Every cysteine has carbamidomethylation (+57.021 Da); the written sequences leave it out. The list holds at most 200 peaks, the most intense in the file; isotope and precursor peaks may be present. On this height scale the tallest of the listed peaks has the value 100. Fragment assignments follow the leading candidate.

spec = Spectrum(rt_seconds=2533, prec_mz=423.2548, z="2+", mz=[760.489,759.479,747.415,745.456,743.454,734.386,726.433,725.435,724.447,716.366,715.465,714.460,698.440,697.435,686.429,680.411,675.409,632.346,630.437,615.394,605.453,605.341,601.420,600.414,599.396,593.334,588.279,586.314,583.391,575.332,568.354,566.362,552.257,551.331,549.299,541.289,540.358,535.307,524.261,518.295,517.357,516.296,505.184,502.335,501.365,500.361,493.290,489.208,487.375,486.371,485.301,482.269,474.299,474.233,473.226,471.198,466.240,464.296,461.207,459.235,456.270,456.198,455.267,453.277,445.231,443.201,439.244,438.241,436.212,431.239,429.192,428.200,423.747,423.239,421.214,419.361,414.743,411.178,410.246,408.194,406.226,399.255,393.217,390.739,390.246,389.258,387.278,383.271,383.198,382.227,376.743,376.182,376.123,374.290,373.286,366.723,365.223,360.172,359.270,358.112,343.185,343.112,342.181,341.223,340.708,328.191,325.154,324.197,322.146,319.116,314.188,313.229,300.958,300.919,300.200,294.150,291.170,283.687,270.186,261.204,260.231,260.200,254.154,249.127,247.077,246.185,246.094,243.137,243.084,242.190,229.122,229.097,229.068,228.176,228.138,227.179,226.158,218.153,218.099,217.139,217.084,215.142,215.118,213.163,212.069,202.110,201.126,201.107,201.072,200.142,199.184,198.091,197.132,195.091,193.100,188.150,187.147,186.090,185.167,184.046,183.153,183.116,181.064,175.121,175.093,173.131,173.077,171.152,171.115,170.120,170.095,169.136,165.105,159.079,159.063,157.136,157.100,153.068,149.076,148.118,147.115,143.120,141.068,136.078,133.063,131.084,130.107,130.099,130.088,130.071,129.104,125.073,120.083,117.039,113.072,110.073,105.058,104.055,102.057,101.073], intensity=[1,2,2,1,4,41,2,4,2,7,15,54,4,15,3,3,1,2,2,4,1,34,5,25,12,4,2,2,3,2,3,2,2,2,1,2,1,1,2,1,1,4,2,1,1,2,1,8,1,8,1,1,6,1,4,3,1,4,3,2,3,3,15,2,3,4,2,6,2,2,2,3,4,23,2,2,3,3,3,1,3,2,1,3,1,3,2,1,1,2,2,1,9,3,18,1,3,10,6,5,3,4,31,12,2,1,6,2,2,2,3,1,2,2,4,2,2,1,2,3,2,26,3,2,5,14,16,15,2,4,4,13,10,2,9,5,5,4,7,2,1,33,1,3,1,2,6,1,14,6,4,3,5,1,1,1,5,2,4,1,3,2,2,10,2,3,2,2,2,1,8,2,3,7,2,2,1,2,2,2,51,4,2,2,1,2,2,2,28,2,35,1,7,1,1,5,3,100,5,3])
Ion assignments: 147.12 -> y1 +K; 260.20 -> y2 +L; 373.29 -> y3 +L; 486.37 -> y4 +L; 600.41 -> y5 +N; 714.46 -> y6 +N; 246.09 -> b2 +MN; 473.23 -> b4 +NL; 586.31 -> b5 +L; 129.10 -> y1-H2O; 130.09 -> y1-NH3; 242.19 -> y2-H2O; 583.39 -> y5-NH3; 697.44 -> y6-NH3; 229.07 -> b2-NH3; 343.11 -> b3-NH3; 456.20 -> b4-NH3; 218.10 -> a2; 445.23 -> a4; 414.74 -> precursor-NH3 2+; 341.22 -> internal-NLL; 342.18 -> internal-NNL; 455.27 -> internal-NNLL; 104.06 -> immonium M; 105.06 -> immonium M isotope; 148.12 -> y1 isotope; 261.20 -> y2 isotope; 343.19 -> internal-NNL isotope; 374.29 -> y3 isotope; 456.27 -> internal-NNLL isotope; 474.23 -> b4 isotope; 487.38 -> y4 isotope; 601.42 -> y5 isotope; 698.44 -> y6-NH3 isotope; 715.47 -> y6 isotope
Interpretation: MNNLLLK (99%)
Elemental formula: C37H68N10O10S
Theoretical neutral mass: 844.4841 Da
Precursor mass error: +13.0 ppm
Bond coverage: 6 of 6
From protein: Global transcriptional regulator CodY (codY, A0A2R8A0Y0)
Position in protein: 1-7
Order not shown by the fragments: none
Another precursor seems to contribute: IEMDIVK, charge 2, m/z 424.24; its peaks: 243.14 -> b2; 246.19 -> y2; 359.27 -> y3; 474.30 -> y4; 489.21 -> b4; 605.34 -> y5; 734.39 -> y6

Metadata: Sample details: material: bacterial cells; medium: meat simulation medium; time: exponential growth phase. The proteins had been digested by trypsin. Acquisition details: instrument Q Exactive HF-X, fragmentation HCD.